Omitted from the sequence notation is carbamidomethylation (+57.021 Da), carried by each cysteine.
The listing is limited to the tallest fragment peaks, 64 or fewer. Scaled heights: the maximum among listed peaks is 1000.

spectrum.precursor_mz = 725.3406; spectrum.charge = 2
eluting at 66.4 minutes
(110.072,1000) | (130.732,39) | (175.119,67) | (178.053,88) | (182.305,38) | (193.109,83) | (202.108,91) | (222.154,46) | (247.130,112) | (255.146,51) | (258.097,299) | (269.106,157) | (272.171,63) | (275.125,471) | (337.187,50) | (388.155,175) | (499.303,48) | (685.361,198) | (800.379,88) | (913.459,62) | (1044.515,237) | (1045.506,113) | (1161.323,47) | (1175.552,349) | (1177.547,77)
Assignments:
y1 +R 175.119
y2 +P 272.171
y4 +IN 499.303
y6 +GE 685.361
y7 +D 800.379
y8 +I 913.459
y9 +M 1044.515
y10 +M 1175.552
b2 +HH 275.125
y2-NH3 255.146
b3-H2O 388.155
a2 247.130
internal HM 269.106
immonium H 110.072
Top candidate: HHMMIDGEINPR 99%
Precursor mass error: +0.9 ppm; Matched intensity: 76%; Cleavages seen: 8 of 11; Order not fixed by the main ion series: G7-E8, I9-N10

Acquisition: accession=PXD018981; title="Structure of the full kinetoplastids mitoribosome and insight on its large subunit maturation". Organisms in this study: Leishmania tarentolae and Trypanosoma cruzi cruzi. The proteins had been digested by trypsin. The instrument used was Q Exactive.